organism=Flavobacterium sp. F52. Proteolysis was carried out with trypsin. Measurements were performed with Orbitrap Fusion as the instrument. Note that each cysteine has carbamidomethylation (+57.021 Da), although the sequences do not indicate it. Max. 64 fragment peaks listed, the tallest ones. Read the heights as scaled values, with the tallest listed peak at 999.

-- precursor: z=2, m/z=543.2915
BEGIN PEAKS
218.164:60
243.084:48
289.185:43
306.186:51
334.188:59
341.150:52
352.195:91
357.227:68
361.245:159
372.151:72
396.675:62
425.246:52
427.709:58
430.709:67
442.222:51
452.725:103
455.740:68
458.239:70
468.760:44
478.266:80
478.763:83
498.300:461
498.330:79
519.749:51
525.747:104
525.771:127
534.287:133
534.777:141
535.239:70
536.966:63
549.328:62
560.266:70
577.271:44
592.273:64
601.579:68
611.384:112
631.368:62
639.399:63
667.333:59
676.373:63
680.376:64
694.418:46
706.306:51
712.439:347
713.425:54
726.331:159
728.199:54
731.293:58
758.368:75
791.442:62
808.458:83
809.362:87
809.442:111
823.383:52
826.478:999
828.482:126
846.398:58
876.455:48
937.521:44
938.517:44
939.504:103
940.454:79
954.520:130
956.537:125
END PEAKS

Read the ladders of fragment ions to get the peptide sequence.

The precursor appears at m/z 543.2915 with charge 2+; its neutral mass is 1084.568 Da.

From a start of water plus a proton (19.018), the y ions read from the C-terminal end:
y 361.245: +342.227 = a gap that this step does not resolve
y 498.300: +137.055 = H
y 611.384: +113.084 = L/I
y 712.439: +101.055 = T
y 826.478: +114.039 = N
y 954.520: +128.042 = Q
Gap from the last y ion to MH+: 131.06 = M

Putting the steps together: MQNTLH[342.227 Da]. This is not a full sequence. Any L could be I.

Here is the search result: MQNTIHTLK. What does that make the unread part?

- TLK: calculated 342.227, observed 342.227
Whole peptide: calculated 1084.570 Da, measured 1084.568.

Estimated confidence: 99%
Fragment annotation: b2-NH3 at 243.084, internal TIH-H2O at 334.188, internal TIH at 352.195, y3 at 361.245, y8-H2O(2+) at 468.760, y4 at 498.300, prec-H2O(2+) at 534.287, prec-NH3(2+) at 534.777, y5 at 611.384, y6-H2O at 694.418, y6 at 712.439, y7-H2O at 808.458, b7-NH3 at 809.362, y7-NH3 at 809.442, y7 at 826.478, y8-NH3 at 937.521, y8-NH3 isotope at 938.517, y8 at 954.520